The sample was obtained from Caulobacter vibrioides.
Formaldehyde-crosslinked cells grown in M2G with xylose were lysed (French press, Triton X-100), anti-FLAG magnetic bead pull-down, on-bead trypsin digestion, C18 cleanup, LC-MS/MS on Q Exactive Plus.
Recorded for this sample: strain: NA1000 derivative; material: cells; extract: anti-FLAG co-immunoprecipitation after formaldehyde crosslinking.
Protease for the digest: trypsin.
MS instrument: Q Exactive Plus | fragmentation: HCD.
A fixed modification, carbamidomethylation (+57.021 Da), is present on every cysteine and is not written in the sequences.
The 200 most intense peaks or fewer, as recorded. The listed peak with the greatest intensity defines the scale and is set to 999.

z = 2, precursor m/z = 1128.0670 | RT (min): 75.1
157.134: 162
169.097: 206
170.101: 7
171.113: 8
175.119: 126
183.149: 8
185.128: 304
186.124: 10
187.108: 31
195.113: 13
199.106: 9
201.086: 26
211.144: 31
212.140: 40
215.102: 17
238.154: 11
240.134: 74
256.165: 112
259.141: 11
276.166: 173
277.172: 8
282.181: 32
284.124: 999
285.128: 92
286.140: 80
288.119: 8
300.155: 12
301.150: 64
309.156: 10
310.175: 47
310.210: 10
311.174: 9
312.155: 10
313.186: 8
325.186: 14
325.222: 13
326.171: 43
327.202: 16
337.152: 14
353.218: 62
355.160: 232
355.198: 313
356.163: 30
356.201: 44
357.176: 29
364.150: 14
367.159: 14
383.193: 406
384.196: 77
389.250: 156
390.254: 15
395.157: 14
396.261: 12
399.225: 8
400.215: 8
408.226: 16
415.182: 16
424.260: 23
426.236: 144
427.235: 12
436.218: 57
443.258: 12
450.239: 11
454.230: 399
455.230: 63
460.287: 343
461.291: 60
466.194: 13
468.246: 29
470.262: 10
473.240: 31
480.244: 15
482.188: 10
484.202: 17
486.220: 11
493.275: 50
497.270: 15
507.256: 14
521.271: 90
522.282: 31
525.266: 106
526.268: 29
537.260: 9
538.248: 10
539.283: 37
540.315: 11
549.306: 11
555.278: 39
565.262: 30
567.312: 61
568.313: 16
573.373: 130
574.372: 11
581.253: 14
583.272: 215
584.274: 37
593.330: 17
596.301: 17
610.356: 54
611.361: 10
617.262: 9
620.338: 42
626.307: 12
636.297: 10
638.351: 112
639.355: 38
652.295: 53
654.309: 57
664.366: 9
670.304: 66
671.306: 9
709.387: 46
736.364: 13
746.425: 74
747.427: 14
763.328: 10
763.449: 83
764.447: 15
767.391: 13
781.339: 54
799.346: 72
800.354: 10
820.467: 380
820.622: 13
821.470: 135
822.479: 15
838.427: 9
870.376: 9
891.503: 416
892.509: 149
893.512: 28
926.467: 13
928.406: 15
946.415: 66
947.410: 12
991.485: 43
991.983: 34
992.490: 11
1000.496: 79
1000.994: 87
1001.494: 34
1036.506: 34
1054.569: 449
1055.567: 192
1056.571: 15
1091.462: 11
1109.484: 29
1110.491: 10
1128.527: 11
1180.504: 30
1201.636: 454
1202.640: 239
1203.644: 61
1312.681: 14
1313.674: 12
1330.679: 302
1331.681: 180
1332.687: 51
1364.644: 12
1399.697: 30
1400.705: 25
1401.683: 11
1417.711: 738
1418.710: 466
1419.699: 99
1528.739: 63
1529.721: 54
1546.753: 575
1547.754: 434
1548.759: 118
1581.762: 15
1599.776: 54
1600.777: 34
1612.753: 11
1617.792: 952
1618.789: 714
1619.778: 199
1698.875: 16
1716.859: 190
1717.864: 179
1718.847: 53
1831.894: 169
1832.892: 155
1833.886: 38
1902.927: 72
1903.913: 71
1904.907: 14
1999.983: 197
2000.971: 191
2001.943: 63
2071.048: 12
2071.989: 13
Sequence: ALAPADVAESEFYAGW[Trp->Kynurenin]IALTR
P(correct): 0.90
Close rivals: none
Calculated mass: 2254.1270 Da
Intensity explained: 83%
Species: Caulobacter vibrioides
Fragment matches: a2 at 157.13 | internal AP at 169.10 | internal AP iso1 at 170.10 | internal VA at 171.11 | y1 at 175.12 | b2 at 185.13 | internal DV-CO at 187.11 | internal AE at 201.09 | internal DV at 215.10 | b3-H2O at 238.15 | internal APA at 240.13 | b3 at 256.17 | y2-NH3 at 259.14 | y2 at 276.17 | y2 iso1 at 277.17 | internal LAP at 282.18 | internal PAD at 284.12 | internal PAD iso1 at 285.13 | internal ADV at 286.14 | internal AES at 288.12 | internal VAE at 300.16 | a4 at 325.22 | b4 at 353.22 | internal APAD at 355.16 | internal APAD iso1 at 356.16 | internal ADVA at 357.18 | internal SEF at 364.15 | internal PADV at 383.19 | internal PADV iso1 at 384.20 | y3 at 389.25 | y3 iso1 at 390.25 | a5 at 396.26 | internal DVAE at 415.18 | b5 at 424.26 | y4-NH3 at 443.26 | internal PADVA at 454.23 | internal PADVA iso1 at 455.23 | y4 at 460.29 | y4 iso1 at 461.29 | b6-H2O at 521.27 | b6 at 539.28 | y5 at 573.37 | y5 iso1 at 574.37 | internal PADVAE at 583.27 | internal PADVAE iso1 at 584.27 | a7 at 610.36 | a7 iso1 at 611.36 | b7-H2O at 620.34 | b7 at 638.35 | b7 iso1 at 639.36 | b8 at 709.39 | y6-NH3 at 746.43 | y6-NH3 iso1 at 747.43 | y6 at 763.45 | y6 iso1 at 764.45 | y7 at 820.47 | y7 iso1 at 821.47 | y7 iso2 at 822.48 | b9 at 838.43 | y8 at 891.50 | y8 iso1 at 892.51 | y8 iso2 at 893.51 | y18-H2O^2+ at 991.49 | y18-H2O^2+ iso1 at 991.98 | y18-H2O^2+ iso2 at 992.49 | y18^2+ at 1000.50 | y18^2+ iso1 at 1000.99 | y18^2+ iso2 at 1001.49 | y9 at 1054.57 | y9 iso1 at 1055.57 | y9 iso2 at 1056.57 | y10 at 1201.64 | y10 iso1 at 1202.64 | y10 iso2 at 1203.64 | y11 at 1330.68 | y11 iso1 at 1331.68 | y11 iso2 at 1332.69 | b13 at 1364.64 | y12-H2O at 1399.70 | y12-H2O iso1 at 1400.71 | y12 at 1417.71 | y12 iso1 at 1418.71 | y13-H2O at 1528.74 | y13-NH3 at 1529.72 | y13 at 1546.75 | y13 iso1 at 1547.75 | y13 iso2 at 1548.76 | y14-H2O at 1599.78 | y14-H2O iso1 at 1600.78 | y14 at 1617.79 | y14 iso1 at 1618.79 | y15 at 1716.86 | y15 iso1 at 1717.86 | y16 at 1831.89 | y16 iso1 at 1832.89 | y16 iso2 at 1833.89 | y17 at 1902.93 | y18 at 1999.98 | y18 iso1 at 2000.97